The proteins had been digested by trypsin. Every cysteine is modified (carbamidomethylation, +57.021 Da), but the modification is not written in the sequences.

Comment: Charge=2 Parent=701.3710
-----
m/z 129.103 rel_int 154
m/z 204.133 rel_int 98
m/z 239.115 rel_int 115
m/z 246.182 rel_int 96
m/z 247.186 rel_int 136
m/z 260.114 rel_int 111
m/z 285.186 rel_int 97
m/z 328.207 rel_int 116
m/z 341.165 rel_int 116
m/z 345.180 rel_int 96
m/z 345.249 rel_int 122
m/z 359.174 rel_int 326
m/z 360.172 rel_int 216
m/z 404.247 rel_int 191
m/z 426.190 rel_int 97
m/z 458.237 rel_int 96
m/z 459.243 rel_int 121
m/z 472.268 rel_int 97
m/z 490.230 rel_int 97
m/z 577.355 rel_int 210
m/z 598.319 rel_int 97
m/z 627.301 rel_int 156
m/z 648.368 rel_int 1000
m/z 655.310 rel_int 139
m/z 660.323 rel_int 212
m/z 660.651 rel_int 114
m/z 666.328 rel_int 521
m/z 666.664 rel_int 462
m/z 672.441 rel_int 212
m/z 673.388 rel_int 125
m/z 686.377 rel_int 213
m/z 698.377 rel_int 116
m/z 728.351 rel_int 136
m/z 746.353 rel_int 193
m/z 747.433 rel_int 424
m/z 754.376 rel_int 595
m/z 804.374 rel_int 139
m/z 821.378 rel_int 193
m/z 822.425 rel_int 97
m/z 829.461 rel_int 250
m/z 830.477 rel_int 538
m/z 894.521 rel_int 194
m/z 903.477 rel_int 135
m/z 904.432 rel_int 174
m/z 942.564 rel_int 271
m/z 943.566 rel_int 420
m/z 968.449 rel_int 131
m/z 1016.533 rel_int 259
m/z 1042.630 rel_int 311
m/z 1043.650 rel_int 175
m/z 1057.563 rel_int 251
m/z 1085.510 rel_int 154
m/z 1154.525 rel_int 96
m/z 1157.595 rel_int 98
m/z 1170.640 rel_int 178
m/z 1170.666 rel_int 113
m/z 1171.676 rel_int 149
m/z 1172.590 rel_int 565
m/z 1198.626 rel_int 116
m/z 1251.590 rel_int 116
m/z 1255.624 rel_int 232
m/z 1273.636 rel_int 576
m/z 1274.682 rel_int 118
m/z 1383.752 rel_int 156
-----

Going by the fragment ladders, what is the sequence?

The precursor has m/z 701.3710 and charge 2+, which gives a neutral mass of 1400.727 Da.

y series, C-terminal residue first, counted from water plus a proton (19.018):
y2 204.133: +185.115 = a gap that fits G + K (order open)
y4 404.247: +200.114 = a gap that fits L/I + S, or T + V (order open)
y6 648.368: +244.121 = a gap that fits F + P, or L/I + M (order open)
y7 747.433: +99.065 = V
y9 1057.563: +310.130 = a gap that fits F + Y (order open)
y10 1172.590: +115.027 = D
y11 1273.636: +101.046 = T
The last y ion falls 128.10 short of MH+, which corresponds to K

Reading the b ions from the N-terminus, with a proton (1.007) as the start:
b? 345.180: +344.173 = a gap (residues unknown)
b? 655.310: +310.130 = a gap that fits F + Y (order open)
b? 754.376: +99.066 = V
b? 1085.510: +331.134 = a gap (residues unknown)
b? 1255.624: +170.114 = a gap that fits A + V, or G + L/I (order open)
From the final b ion to the full peptide (MH+, water subtracted): 128.10 = K

b 1085.510 plus y 404.247 differs from the neutral mass plus two protons by 87.02 = S
b 1085.510 plus y 204.133 differs from the neutral mass plus two protons by 113.10 = L/I
b 1255.624 plus y 204.133 differs from the neutral mass plus two protons by 57.02 = G

The steps fix KTD<gap 310.130>V<gap 244.121>SLGK, where a mass stands for residues that they leave open. Any L could be I.

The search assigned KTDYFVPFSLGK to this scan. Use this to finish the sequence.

- YF: calculated 310.132, observed 310.130
- PF: calculated 244.121, observed 244.121
Its calculated mass is 1400.734 Da, and the precursor gives 1400.727.

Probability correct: 0.99
Explained peaks:
| m/z | ion |
|---|---|
| 129.103 | y1-H2O |
| 204.133 | y2 |
| 345.180 | b3 |
| 404.247 | y4 |
| 490.230 | b4-H2O |
| 648.368 | y6 |
| 655.310 | b5 |
| 747.433 | y7 |
| 754.376 | b6 |
| 1057.563 | y9 |
| 1085.510 | b9 |
| 1172.590 | y10 |
| 1198.626 | b10 |
| 1255.624 | b11 |
| 1273.636 | y11 |